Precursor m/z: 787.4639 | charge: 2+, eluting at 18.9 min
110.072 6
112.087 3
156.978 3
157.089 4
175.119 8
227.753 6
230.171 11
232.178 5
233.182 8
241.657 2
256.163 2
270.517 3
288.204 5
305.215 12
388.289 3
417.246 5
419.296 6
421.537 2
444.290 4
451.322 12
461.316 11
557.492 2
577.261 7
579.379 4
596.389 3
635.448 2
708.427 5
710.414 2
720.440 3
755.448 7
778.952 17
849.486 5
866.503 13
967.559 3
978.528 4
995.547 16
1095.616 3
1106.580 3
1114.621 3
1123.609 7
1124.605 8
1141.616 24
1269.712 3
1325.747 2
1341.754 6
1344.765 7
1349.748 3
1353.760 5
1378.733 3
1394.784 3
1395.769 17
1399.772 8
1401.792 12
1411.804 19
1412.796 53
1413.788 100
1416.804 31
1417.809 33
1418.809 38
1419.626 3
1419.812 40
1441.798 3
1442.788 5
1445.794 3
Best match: (tmtpro)-RYLEEQK(tmtpro)
Assignment confidence: 85%
Modifications: a TMTpro tag on the N-terminus and a TMTpro tag on K7
Molecular formula: C58[13C]14H118N14[15N]4O20
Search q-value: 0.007
Organism: Homo sapiens
Residues the ladder does not order: Y2-E4
Peak identities: 778.952 (p-NH3++), 995.547 (b5), 866.503 (b4), 451.322 (y1), 305.215 (tag ion), 461.316 (b1), 1124.605 (b6 iso1), 1123.609 (b6), 708.427 (y3), 849.486 (b4-NH3), 579.379 (y2), 978.528 (b5-NH3), 1095.616 (y6-H2O), 720.440 (b3-NH3), 967.559 (a5), 1106.580 (b6-NH3), 112.087 (immonium R-NH3), 596.389 (a2)

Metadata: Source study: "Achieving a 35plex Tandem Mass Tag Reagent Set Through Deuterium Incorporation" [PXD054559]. Taxonomy: Homo sapiens. Conditions of this sample: material: cells. The enzyme used for digestion was trypsin. The spectra were recorded with HCD fragmentation.